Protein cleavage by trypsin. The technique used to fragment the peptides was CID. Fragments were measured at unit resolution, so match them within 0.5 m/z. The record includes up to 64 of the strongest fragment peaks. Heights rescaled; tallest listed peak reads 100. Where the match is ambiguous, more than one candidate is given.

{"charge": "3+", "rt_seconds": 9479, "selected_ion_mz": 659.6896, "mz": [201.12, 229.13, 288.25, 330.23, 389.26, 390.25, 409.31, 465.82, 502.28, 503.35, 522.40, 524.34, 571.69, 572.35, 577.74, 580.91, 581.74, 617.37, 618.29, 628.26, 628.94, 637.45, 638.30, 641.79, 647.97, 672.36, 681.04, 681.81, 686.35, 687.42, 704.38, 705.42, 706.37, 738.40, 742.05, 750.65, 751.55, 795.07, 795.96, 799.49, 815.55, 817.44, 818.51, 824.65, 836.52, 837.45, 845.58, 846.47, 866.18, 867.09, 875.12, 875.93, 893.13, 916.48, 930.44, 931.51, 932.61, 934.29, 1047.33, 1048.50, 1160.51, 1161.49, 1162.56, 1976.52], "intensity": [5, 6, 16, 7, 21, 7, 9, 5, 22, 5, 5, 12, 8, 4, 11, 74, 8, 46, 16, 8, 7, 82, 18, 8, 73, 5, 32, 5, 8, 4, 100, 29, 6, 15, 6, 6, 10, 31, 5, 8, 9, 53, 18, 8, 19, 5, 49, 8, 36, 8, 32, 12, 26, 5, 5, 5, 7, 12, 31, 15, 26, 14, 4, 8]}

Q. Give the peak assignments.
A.
* 201.12 = a2+
* 229.13 = b2+
* 288.25 = y2+
* 330.23 = b3+
* 389.26 = y3+
* 390.25 = y3+ 13C
* 409.31 = y7++
* 465.82 = y8++
* 502.28 = y4+
* 503.35 = y4+ 13C
* 522.40 = y9++
* 524.34 = b9++
* 571.69 = b10-H2O++
* 577.74 = y10-H2O++
* 580.91 = b10++
* 617.37 = y5+
* 618.29 = y5+ 13C
* 628.26 = b11-H2O++
* 637.45 = b11++
* 681.04 = b12++
* 686.35 = y6-H2O+
* 687.42 = y6-H2O+ 13C
* 704.38 = y6+
* 705.42 = y6+ 13C
* 738.40 = b13++
* 742.05 = y13-H2O++
* 795.07 = b14++
* 799.49 = y7-H2O+
* 815.55 = y14-H2O++
* 817.44 = y7+
* 818.51 = y7+ 13C
* 824.65 = y14++
* 836.52 = b15-H2O++
* 845.58 = b15++
* 866.18 = y15-H2O++
* 875.12 = y15++
* 893.13 = b16-H2O++
* 916.48 = b8-H2O+
* 930.44 = y8+
* 934.29 = b8+
* 1047.33 = b9+
* 1048.50 = b9+ 13C
* 1160.51 = b10+
* 1161.49 = b10+ 13C

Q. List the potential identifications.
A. DLTFQEAEILLSDLTLR (very strong, 99%)

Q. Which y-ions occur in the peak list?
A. y2, y3, y4, y5, y6, y7, y8, y9, y14 and y15.

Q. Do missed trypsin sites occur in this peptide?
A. No, none.